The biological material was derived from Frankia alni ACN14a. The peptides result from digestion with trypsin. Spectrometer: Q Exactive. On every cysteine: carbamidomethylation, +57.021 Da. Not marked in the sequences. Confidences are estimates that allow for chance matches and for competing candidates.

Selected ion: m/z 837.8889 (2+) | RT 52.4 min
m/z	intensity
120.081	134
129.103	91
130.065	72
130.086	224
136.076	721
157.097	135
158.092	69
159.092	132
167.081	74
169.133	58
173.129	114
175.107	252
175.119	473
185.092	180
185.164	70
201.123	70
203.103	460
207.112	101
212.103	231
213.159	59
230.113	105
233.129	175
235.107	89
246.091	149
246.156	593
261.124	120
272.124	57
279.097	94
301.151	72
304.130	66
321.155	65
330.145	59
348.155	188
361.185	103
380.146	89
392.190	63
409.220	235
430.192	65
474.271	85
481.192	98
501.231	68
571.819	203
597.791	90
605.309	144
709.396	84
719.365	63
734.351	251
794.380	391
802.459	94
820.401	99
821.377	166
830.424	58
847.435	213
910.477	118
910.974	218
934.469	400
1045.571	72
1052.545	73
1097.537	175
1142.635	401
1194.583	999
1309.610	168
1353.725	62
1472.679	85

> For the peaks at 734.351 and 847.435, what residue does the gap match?
The two peaks differ by 113.084; this matches leucine or isoleucine (L/I), residue mass 113.084.

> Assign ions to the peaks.
1194.583 y10, 136.076 Imm-Y, 246.156 y2, 175.119 y1, 203.103 b2, 934.469 y8, 175.107 a2, 734.351 y6, 847.435 y7, 348.155 b3-H2O, 185.092 b2-H2O, 233.129 int(PY-CO), 1097.537 y9, 1309.610 y11, 605.309 y5, 261.124 int(PY), 173.129 int(SI-CO), 361.185 y3, 481.192 b4, 279.097 int(YD), 597.791 y10++, 380.146 int(TYD), 474.271 y4, 1472.679 y12, 201.123 int(SI), 158.092 y1-NH3

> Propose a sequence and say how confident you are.
TTYDPYSIEMIDAR, probability 99%